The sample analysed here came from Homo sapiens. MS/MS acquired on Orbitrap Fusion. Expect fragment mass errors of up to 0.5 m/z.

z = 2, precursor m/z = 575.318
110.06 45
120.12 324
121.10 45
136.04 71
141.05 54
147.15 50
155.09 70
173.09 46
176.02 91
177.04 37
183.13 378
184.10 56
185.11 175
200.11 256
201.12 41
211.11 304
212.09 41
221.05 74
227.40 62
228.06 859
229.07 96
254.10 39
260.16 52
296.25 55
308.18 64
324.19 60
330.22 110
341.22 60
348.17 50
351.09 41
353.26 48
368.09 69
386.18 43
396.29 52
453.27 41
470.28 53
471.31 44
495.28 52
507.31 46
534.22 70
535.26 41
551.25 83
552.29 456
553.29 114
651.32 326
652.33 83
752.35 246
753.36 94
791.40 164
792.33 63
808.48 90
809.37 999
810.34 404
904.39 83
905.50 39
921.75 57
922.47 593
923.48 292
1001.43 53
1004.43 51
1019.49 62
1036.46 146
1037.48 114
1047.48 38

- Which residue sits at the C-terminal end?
  Arginine (R).

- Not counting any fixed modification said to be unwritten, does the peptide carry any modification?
  Reportable modification: yes; a heavy SILAC label on R10.

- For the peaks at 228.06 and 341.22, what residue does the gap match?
  The gap is 113.16, which matches leucine or isoleucine (L/I), residue mass 113.08.

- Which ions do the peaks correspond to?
    120.12 immonium F
  136.04 immonium Y
  185.11 y1
  200.11 a2
  211.11 b2-NH3
  228.06 b2
  324.19 b3-NH3
  330.22 y2-H2O
  341.22 b3
  348.17 y2
  495.28 y3
  534.22 y4-H2O
  552.29 y4
  553.29 y4 isotope
  651.32 y5
  652.33 y5 isotope
  752.35 y6
  753.36 y6 isotope
  791.40 y7-H2O
  809.37 y7
  810.34 y7 isotope
  904.39 y8-H2O
  922.47 y8
  923.48 y8 isotope
  1019.49 y9-NH3
  1036.46 y9
  1037.48 y9 isotope

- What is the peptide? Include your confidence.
    LNLGTVGFYR[Label:13C(6)15N(4)]	99%

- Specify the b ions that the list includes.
  b2 and b3.

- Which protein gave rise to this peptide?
  Puromycin-sensitive aminopeptidase (NPEPPS, P55786), residues 581 to 590.